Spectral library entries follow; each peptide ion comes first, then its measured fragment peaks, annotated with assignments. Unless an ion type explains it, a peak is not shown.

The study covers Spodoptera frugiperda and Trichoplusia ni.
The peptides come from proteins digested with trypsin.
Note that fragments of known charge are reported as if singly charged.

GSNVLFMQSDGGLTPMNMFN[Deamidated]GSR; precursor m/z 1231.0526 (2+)
175.118,5 (y1)
259.105,14 (b3)
319.173,96 (y3)
330.178,9 (a4)
358.175,17 (b4)
434.201,30 (y4)
443.263,6 (a5)
471.256,9 (b5)
581.270,9 (y5)
712.314,5 (y6)
1054.445,100 (y9)
1155.496,32 (y10)
1382.611,53 (y13)
1497.636,16 (y14)
1584.667,67 (y15)
1695.720,9 (y16-NH3)
1712.754,9 (y16)
1843.787,20 (y17)
Est. probability: 99%

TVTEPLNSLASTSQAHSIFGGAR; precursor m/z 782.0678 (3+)
173.129,54 (a2)
175.119,3 (y1)
183.150,12 (int PL-CO)
201.124,27 (b2)
202.083,2 (int NS)
203.103,7 (int TE-CO)
211.145,8 (int PL)
213.087,3 (int TE-H2O)
231.098,9 (int TE)
284.161,13 (b3-H2O)
297.157,2 (int LNS-H2O)
302.172,13 (b3)
315.167,4 (int LNS)
325.188,13 (int PLN)
328.151,3 (int TEP)
360.200,8 (y4)
412.220,8 (int PLNS)
413.203,8 (b4-H2O)
431.214,3 (b4)
507.272,15 (y5)
525.307,3 (int PLNSL)
596.342,3 (int PLNSLA)
620.353,7 (y6)
707.384,26 (y7)
786.397,2 (y16-H2O²⁺)
843.426,3 (y17-H2O²⁺)
843.922,5 (y17-NH3²⁺)
844.442,34 (y8)
915.479,21 (y9)
948.497,4 (y19-H2O²⁺)
1043.540,12 (y10)
1130.571,28 (y11)
1231.621,24 (y12)
1300.640,2 (y13-H2O)
1318.652,67 (y13)
1371.672,4 (y14-H2O)
1389.688,89 (y14)
1502.776,20 (y15)
1589.803,21 (y16)
1703.848,44 (y17)
1816.931,10 (y18)
1895.968,5 (y19-H2O)
1896.966,15 (y19-NH3)
1913.985,100 (y19)
2043.026,3 (y20)
2127.059,2 (y21-NH3)
2144.073,13 (y21)
Est. probability: 99%

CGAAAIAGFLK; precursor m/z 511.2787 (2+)
120.081,6 (Imm-F)
143.083,6 (int AA)
147.113,9 (y1)
161.038,12 (b2)
232.075,89 (b3)
260.198,14 (y2)
276.135,10 (int AGF)
303.112,24 (b4)
346.154,9 (a5)
374.151,13 (b5)
464.286,28 (y4)
535.323,72 (y5)
648.406,74 (y6)
719.443,100 (y7)
790.483,76 (y8)
Est. probability: 99%

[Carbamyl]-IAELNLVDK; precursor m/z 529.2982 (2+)
129.103,61 (a1)
130.086,3 (y1-NH3)
147.113,9 (y1)
157.097,32 (b1)
228.135,20 (b2)
262.140,11 (y2)
357.178,12 (b3)
361.208,11 (y3)
470.264,4 (b4)
474.291,3 (y4)
588.334,20 (y5)
701.419,25 (y6)
830.463,46 (y7)
901.500,100 (y8)
Est. probability: 85%

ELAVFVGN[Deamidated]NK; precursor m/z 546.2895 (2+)
120.081,7 (Imm-F)
129.102,10 (y1-H2O)
130.086,2 (y1-NH3)
143.118,8 (int AV-CO)
147.112,3 (y1)
171.112,3 (int AV)
173.056,2 (int GN[Deamidated])
215.139,57 (a2)
219.149,9 (int VF-CO)
225.123,7 (b2-H2O)
243.134,29 (b2)
244.130,7 (y2-NH3)
247.144,7 (int VF)
261.156,30 (y2)
296.160,13 (b3-H2O)
314.171,19 (b3)
318.183,3 (int AVF)
376.182,7 (y3)
395.230,15 (b4-H2O)
417.251,3 (int AVFV)
433.204,42 (y4)
532.272,38 (y5)
662.315,2 (y6-NH3)
679.342,100 (y6)
778.409,37 (y7)
831.428,2 (b8)
849.448,64 (y8)
Est. probability: 98%